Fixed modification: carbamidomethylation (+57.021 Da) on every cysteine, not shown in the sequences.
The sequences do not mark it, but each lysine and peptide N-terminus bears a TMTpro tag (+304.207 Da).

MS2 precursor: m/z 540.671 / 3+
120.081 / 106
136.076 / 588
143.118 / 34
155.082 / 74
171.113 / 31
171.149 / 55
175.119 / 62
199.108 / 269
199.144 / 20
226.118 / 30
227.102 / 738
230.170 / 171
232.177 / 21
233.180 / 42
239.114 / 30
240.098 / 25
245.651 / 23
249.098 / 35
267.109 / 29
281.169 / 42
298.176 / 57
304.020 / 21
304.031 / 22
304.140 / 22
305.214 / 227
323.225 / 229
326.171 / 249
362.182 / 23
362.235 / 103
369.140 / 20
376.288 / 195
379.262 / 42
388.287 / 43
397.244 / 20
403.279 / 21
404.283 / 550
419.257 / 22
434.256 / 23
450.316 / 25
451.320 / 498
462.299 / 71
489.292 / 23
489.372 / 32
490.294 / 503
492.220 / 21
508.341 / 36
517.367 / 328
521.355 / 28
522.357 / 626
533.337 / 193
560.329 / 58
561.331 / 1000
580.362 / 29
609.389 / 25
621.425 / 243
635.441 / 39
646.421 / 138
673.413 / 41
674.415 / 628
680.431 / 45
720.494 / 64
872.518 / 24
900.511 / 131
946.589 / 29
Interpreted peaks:
y1: 451.320
y2: 522.357
y3: 621.425
y4: 720.494
y6: 946.589
b1: 362.235
b2: 490.294
b3: 561.331
b4: 674.415
b6: 900.511
a2: 462.299
a3: 533.337
a4: 646.421
a6: 872.518
internal VA-CO: 143.118
internal VA: 171.113
internal VV-CO: 171.149
internal PE-CO: 199.108
internal VV: 199.144
internal PE: 227.102
internal PEV: 326.171
whole tag: 305.214
Candidates:
#1 GQALPEVVAK (near certain)
Explained intensity: 64%
Bond coverage: 8 of 9
Residues the ladder does not order: P5-E6

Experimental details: Sample species: Rattus norvegicus. Conditions of this sample: strain: Wistar (RjHan:WI), male; material: liver; fraction: 2. Cleaved with trypsin. MS2 spectra: HCD, acquired on Q Exactive HF.